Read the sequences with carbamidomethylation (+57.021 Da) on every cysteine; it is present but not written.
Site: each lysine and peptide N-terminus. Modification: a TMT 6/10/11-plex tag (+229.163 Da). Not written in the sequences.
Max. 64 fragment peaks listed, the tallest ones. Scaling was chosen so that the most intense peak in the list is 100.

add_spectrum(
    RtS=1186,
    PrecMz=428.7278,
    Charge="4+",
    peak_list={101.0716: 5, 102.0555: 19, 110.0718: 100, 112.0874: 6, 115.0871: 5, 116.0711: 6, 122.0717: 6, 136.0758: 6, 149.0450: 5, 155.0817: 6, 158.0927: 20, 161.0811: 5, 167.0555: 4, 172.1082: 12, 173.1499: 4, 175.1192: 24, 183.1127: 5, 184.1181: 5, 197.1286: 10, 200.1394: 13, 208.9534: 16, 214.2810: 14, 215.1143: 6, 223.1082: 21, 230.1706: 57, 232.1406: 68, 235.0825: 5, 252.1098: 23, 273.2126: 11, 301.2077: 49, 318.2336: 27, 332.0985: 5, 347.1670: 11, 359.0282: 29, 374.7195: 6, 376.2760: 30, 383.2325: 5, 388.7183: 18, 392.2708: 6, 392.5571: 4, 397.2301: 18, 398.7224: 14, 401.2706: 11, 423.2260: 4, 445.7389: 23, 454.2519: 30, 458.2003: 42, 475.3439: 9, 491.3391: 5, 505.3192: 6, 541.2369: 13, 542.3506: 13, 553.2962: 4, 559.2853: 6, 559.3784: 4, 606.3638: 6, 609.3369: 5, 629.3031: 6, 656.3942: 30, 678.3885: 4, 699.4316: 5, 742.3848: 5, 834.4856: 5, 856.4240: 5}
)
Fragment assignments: y1 +R = 175.1192 | y2 +G = 232.1406 | b1 +A = 301.2077 | b3 +QI = 542.3506 | b4 +N = 656.3942 | b5++ +H = 397.2301 | b6++ +N = 454.2519 | y1-NH3 = 158.0927 | y2-NH3 = 215.1143 | b5-NH3++ = 388.7183 | b6-NH3++ = 445.7389 | a1 = 273.2126 | a2 = 401.2706 | NH internal = 252.1098 | Imm-Q = 101.0716 | Imm-H = 110.0718 | Imm-R-NH3 = 112.0874 | tag ion = 230.1706
Potential peptides:
* AQINHNIAM[Oxidation]QNGR (confidence 99%)
Modifications: oxidation on M9 | Chemical formula: C67[13C]4H119N24[15N]O22S | Protein match: Myozenin-2 (Myoz2, Q9JJW5) | Protein positions: 79-91 | Observed mass: 1710.882 Da | Order not shown by the fragments: Q2-I3, I7-N11

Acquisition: The sample under study is from Mus musculus. Experimental condition: material: skeletal muscle. Digest: trypsin. The instrument was Q Exactive HF.